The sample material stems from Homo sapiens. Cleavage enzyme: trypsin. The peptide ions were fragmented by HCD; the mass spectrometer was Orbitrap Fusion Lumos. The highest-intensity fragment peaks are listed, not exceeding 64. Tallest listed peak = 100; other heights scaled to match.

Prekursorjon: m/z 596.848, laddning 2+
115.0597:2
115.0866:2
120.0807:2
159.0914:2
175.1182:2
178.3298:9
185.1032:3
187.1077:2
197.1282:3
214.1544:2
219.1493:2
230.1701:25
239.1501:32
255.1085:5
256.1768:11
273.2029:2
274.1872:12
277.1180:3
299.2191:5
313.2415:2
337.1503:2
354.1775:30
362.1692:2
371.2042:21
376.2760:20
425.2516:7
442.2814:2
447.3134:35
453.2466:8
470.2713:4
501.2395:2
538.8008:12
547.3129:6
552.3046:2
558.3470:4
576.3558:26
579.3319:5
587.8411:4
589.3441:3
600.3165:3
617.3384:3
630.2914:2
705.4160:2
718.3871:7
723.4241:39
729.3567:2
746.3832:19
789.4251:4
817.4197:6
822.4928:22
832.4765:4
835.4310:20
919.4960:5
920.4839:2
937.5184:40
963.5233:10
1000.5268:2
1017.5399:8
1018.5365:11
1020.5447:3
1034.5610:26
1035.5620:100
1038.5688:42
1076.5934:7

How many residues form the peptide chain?
The peptide is 8 residues long.

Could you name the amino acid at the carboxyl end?
It is lysine (K).

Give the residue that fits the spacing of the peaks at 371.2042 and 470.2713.
Difference 99.0671, in line with valine (V) (residue mass 99.0684).

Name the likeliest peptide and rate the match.
VRDVFEAK[+229.1629] (near certain)

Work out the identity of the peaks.
imm F 120.08 | whole tag 230.17 | b_2-NH3 239.15 | b_2 256.18 | internal-FE 277.12 | b_3-NH3 354.18 | internal-DVF 362.17 | b_3 371.20 | y_1 376.28 | y_2 447.31 | b_4-NH3 453.25 | b_4 470.27 | y_7-NH3++ 538.80 | y_7++ 547.31 | y_3-H2O 558.35 | y_3 576.36 | p-H2O++ 587.84 | a_5 589.34 | b_5-NH3 600.32 | b_5 617.34 | y_4-H2O 705.42 | a_6 718.39 | y_4 723.42 | b_6-NH3 729.36 | b_6 746.38 | a_7 789.43 | b_7 817.42 | y_5 822.49 | y_6 937.52 | y_7-NH3 1076.59

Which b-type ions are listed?
b2, b3, b4, b5, b6 and b7.

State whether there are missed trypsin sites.
The number of missed sites is 1: after R2.

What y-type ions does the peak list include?
y1, y2, y3, y4, y5, y6 and y7.

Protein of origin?
Inosine-5'-monophosphate dehydrogenase 2 (IMPDH2, P12268), residues 127 to 134.